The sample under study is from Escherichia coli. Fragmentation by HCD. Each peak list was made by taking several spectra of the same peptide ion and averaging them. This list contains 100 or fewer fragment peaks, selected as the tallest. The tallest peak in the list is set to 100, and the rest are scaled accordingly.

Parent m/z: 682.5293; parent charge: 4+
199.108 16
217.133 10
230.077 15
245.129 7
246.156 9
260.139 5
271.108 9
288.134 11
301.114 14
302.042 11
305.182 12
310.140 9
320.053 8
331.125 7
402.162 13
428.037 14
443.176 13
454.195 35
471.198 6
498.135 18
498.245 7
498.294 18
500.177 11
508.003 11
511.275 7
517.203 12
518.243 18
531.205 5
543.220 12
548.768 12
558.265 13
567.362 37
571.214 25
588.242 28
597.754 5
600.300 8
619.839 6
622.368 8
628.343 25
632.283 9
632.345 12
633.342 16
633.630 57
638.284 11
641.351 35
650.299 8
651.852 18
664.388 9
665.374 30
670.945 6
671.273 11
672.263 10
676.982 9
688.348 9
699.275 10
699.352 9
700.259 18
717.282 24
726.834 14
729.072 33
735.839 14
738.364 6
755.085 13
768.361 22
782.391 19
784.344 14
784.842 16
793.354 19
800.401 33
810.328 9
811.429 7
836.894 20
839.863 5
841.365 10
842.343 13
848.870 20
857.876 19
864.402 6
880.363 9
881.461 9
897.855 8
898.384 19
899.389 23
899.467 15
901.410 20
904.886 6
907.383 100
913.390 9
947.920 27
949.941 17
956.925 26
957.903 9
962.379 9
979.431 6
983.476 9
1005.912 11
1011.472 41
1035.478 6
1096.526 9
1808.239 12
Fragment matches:
246.156	y2
511.275	y4
699.352	y6
800.401	y7
899.467	y8
600.300	y10++
842.343	y14++
1005.912	y17++
670.945	y17+++
288.134	b2
517.203	b4
588.242	b5
717.282	b6
782.391	y7-H2O
881.461	y8-H2O
735.839	y13-H3PO4++
793.354	y14-H3PO4++
857.876	y15-H3PO4++
897.855	y15-H2O++
956.925	y17-H3PO4++
500.177	b4-NH3
571.214	b5-NH3
699.275	b6-H2O
700.259	b6-NH3
260.139	a2
301.114	internal DNA
331.125	internal TDN
402.162	internal TDNA
443.176	internal PTED
671.273	y17+++ isotope
Potential peptides:
1) WTDNAEPTEDSS[Phospho]DYHVTTSQHAR - 55%
2) WTDNAEPTEDS[Phospho]SDYHVTTSQHAR - 35%
3) WTDNAEPTEDSSDYHVT[Phospho]TSQHAR - 10%
Protein match: Translation initiation factor IF-2 (infB, P0A705)
Location: 215-237
Taxon: Escherichia coli